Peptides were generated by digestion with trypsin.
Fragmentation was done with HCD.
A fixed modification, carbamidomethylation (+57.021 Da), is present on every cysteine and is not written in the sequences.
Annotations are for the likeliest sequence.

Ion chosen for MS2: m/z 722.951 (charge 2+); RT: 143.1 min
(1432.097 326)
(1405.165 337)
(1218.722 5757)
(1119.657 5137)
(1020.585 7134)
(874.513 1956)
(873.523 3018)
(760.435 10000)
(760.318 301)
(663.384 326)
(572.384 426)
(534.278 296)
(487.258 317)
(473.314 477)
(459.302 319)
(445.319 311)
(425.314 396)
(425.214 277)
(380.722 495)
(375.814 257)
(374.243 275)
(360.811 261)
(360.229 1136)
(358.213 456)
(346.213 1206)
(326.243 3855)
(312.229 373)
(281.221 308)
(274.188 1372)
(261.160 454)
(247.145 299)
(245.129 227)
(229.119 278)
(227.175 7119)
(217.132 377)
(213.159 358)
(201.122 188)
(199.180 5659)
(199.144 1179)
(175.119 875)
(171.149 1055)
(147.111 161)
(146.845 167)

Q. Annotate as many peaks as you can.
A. 175.119 y1 +R, 274.188 y2 +V, 663.384 y5 +FLE, 760.435 y6 +P, 380.722 y6^2, 873.523 y7 +L, 1020.585 y8 +F, 1119.657 y9 +V, 1218.722 y10 +V, 227.175 b2 +II, 326.243 b3 +V, 425.314 b4 +V, 572.384 b5 +F, 199.180 a2, 171.149 internal VV-28, 199.144 internal VV, 201.122 internal EV-28, 213.159 internal IV, 217.132 internal PF-28, 229.119 internal EV, 245.129 internal PF, 247.145 internal VF, 261.160 internal FL, 312.229 internal IVV, 346.213 internal VVF, 358.213 internal FLP, 360.229 internal VFL, 487.258 internal PFLE

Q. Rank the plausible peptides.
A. IIVVFLPFLEVR, 0.99

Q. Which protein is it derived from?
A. PilZ domain-containing protein (Bd2147, Q6ML71, Bdellovibrio bacteriovorus), residues 47 to 58.

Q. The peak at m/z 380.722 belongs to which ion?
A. m/z 380.722 corresponds to y6^2, i.e. the last 6 residues (PFLEVR), charge 2+.

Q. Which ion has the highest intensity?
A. It is y6 at m/z 760.435: the last 6 residues (PFLEVR), charge 1+.